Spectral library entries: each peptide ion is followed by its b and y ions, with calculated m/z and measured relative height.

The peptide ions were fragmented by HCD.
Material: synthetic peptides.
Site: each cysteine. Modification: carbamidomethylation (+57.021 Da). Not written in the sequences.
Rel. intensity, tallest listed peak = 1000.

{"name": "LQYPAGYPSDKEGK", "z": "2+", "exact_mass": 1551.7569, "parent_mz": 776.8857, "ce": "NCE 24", "masses": [147.113,204.134,242.150,333.177,405.213,461.272,502.266,573.303,574.783,630.325,656.314,720.344,760.384,793.388,923.447,980.468,1051.505,1092.500,1148.558,1311.622,1349.637], "heights": [9,67,810,28,442,56,10,24,296,38,1000,59,290,138,47,111,88,24,981,234,42], "ann": ["y1","y2","b2","y3","b3","y4","b4","b5","y11++","b6","y12++","y13++","y7","b7","y8","y9","y10","b10","y11","y12","b12"]}

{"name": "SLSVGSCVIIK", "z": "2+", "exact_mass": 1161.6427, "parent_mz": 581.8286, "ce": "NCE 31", "masses": [147.113,201.123,260.197,288.155,373.281,719.412,776.433,875.502,962.534], "heights": [311,632,123,179,45,158,1000,262,786], "ann": ["y1","b2","y2","b3","y3","y6","y7","y8","y9"]}

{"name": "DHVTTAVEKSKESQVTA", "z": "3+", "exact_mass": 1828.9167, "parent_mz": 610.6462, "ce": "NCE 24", "masses": [191.103,253.093,352.162,453.209,489.267,554.257,625.294,663.338,724.362,739.888,770.884,789.423,820.418,849.431,853.405,870.942], "heights": [615,515,291,58,81,42,247,75,165,342,239,521,633,1000,110,44], "ann": ["y2","b2","b3","b4","y9++","b5","b6","b12++","b7","y14++","b14++","y15++","b15++","y8","b8","b16++"]}